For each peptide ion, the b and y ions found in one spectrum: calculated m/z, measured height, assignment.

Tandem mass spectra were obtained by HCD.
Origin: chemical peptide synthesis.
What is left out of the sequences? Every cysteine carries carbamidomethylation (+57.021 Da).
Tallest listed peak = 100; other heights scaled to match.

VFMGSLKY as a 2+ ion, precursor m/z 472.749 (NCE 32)
182.081 ... 21 = y1
247.144 ... 71 = b2
310.176 ... 76 = y2
349.681 ... 2 = y6(2+)
423.260 ... 12 = y3
510.292 ... 10 = y4
567.314 ... 56 = y5
698.354 ... 100 = y6
845.423 ... 42 = y7

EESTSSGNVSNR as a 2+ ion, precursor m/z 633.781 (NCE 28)
175.119 ... 16 = y1
259.092 ... 35 = b2
289.162 ... 7 = y2
346.124 ... 11 = b3
376.194 ... 57 = y3
475.262 ... 10 = y4
504.739 ... 10 = y10(2+)
589.305 ... 12 = y5
646.327 ... 57 = y6
733.359 ... 69 = y7
820.391 ... 100 = y8
921.438 ... 15 = y9
978.401 ... 27 = b10
1008.470 ... 35 = y10

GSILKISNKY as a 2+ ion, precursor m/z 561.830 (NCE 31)
145.061 ... 14 = b2
182.081 ... 26 = y1
258.145 ... 71 = b3
310.176 ... 35 = y2
371.229 ... 35 = b4
376.719 ... 13 = y6(2+)
424.219 ... 12 = y3
433.261 ... 20 = y7(2+)
489.803 ... 26 = y8(2+)
499.324 ... 10 = b5
511.251 ... 36 = y4
533.319 ... 13 = y9(2+)
612.408 ... 46 = b6
624.335 ... 52 = y5
699.440 ... 17 = b7
752.430 ... 100 = y6
813.483 ... 17 = b8
865.514 ... 77 = y7
941.578 ... 7 = b9
978.598 ... 10 = y8

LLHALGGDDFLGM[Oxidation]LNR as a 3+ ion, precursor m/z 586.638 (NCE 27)
175.119 ... 3 = y1
275.144 ... 2 = y4(2+)
289.162 ... 7 = y2
303.655 ... 6 = y5(2+)
360.197 ... 14 = y6(2+)
364.234 ... 4 = b3
389.216 ... 2 = b8(2+)
402.246 ... 10 = y3
433.731 ... 2 = y7(2+)
435.271 ... 6 = b4
446.730 ... 13 = b9(2+)
520.264 ... 6 = b10(2+)
548.355 ... 6 = b5
549.281 ... 10 = y4
605.377 ... 1 = b6
606.303 ... 100 = y5
662.398 ... 2 = b7
719.387 ... 26 = y6
777.425 ... 4 = b8
866.455 ... 2 = y7
892.452 ... 39 = b9
1039.521 ... 47 = b10
1096.509 ... 1 = y9
1152.605 ... 4 = b11
1209.626 ... 2 = b12

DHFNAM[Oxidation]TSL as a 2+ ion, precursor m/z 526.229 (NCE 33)
110.071 ... 3 = imm. H
132.102 ... 27 = y1
219.134 ... 36 = y2
253.093 ... 49 = b2
293.124 ... 6 = b5(2+)
320.182 ... 5 = y3
366.642 ... 13 = b6(2+)
400.162 ... 27 = b3
417.166 ... 4 = b7(2+)
467.217 ... 2 = y4
514.204 ... 30 = b4
585.242 ... 100 = b5
732.277 ... 36 = b6
833.325 ... 8 = b7
920.357 ... 2 = b8

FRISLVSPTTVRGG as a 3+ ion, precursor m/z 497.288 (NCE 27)
245.143 ... 2 = y5(2+)
289.162 ... 3 = y3
295.666 ... 2 = y6(2+)
309.192 ... 2 = b5(2+)
344.193 ... 100 = y7(2+)
358.726 ... 4 = b6(2+)
387.709 ... 26 = y8(2+)
388.230 ... 11 = y4
402.242 ... 14 = b7(2+)
450.769 ... 2 = b8(2+)
489.278 ... 35 = y5
501.293 ... 1 = b9(2+)
504.293 ... 6 = b4
590.326 ... 37 = y6
617.377 ... 57 = b5
687.378 ... 67 = y7
716.445 ... 61 = b6
774.410 ... 26 = y8
803.477 ... 46 = b7

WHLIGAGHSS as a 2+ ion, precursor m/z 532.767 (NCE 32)
106.050 ... 1 = y1
193.082 ... 5 = y2
324.146 ... 100 = b2
330.141 ... 13 = y3
387.162 ... 7 = y4
436.730 ... 11 = b8(2+)
437.230 ... 43 = b3
439.728 ... 29 = y9(2+)
480.246 ... 4 = b9(2+)
515.221 ... 31 = y6
550.314 ... 7 = b4
607.335 ... 1 = b5
628.305 ... 28 = y7
678.372 ... 2 = b6
735.394 ... 12 = b7
741.389 ... 37 = y8
878.448 ... 4 = y9

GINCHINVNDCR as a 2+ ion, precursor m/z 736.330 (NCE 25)
335.150 ... 100 = y2
564.219 ... 17 = y4
582.245 ... 33 = b5
594.256 ... 17 = y9(2+)
651.277 ... 83 = y10(2+)
695.329 ... 50 = b6
777.331 ... 67 = y6
890.415 ... 50 = y7
1027.474 ... 33 = y8
1137.511 ... 50 = b10

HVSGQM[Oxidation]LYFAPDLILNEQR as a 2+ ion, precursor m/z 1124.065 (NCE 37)
175.119 ... 34 = y1
237.135 ... 100 = b2
303.178 ... 31 = y2
324.167 ... 8 = b3
381.188 ... 8 = b4
432.220 ... 7 = y3
509.247 ... 16 = b5
546.263 ... 14 = y4
656.282 ... 15 = b6
659.347 ... 15 = y5
769.366 ... 10 = b7
772.431 ... 11 = y6
885.515 ... 83 = y7
1097.595 ... 67 = y9
1168.632 ... 46 = y10
1315.700 ... 40 = y11
1478.764 ... 36 = y12
1591.848 ... 18 = y13

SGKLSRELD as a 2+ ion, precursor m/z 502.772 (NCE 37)
134.045 ... 10 = y1
145.061 ... 7 = b2
247.129 ... 3 = y2
273.156 ... 7 = b3
315.190 ... 2 = b6(2+)
379.711 ... 7 = b7(2+)
386.240 ... 14 = b4
430.745 ... 12 = y7(2+)
436.253 ... 4 = b8(2+)
459.256 ... 9 = y8(2+)
532.273 ... 7 = y4
619.305 ... 65 = y5
629.373 ... 2 = b6
732.389 ... 100 = y6
758.416 ... 5 = b7
860.484 ... 7 = y7
917.505 ... 2 = y8

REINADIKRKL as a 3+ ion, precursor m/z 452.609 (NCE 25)
132.102 ... 1 = y1
257.143 ... 1 = b4(2+)
272.700 ... 5 = y4(2+)
292.661 ... 1 = b5(2+)
329.242 ... 100 = y5(2+)
350.175 ... 2 = b6(2+)
386.756 ... 3 = y6(2+)
399.235 ... 3 = b3
416.298 ... 6 = y3
422.274 ... 2 = y7(2+)
513.278 ... 8 = b4
544.393 ... 17 = y4
548.815 ... 2 = b9(2+)
584.315 ... 5 = b5
612.862 ... 4 = b10(2+)
657.477 ... 6 = y5
699.342 ... 72 = b6
772.504 ... 4 = y6
812.426 ... 3 = b7
843.541 ... 1 = y7

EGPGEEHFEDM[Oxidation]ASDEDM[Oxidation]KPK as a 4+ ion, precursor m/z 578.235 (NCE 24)
187.071 ... 6 = b2
244.166 ... 6 = y2
260.152 ... 7 = y4(2+)
284.124 ... 31 = b3
382.186 ... 7 = y6(2+)
433.513 ... 4 = y11(3+)
439.700 ... 4 = y7(2+)
483.216 ... 11 = y8(2+)
518.734 ... 13 = y9(2+)
519.296 ... 4 = y4
525.550 ... 6 = y13(3+)
571.236 ... 13 = y14(3+)
592.252 ... 9 = y10(2+)
614.250 ... 100 = y15(3+)
634.323 ... 6 = y5
649.766 ... 17 = y11(2+)
657.265 ... 48 = y16(3+)
676.272 ... 89 = y17(3+)
708.623 ... 44 = y18(3+)
714.287 ... 7 = y12(2+)
727.630 ... 11 = y19(3+)
763.365 ... 6 = y6
787.821 ... 11 = y13(2+)
878.392 ... 7 = y7
965.424 ... 4 = y8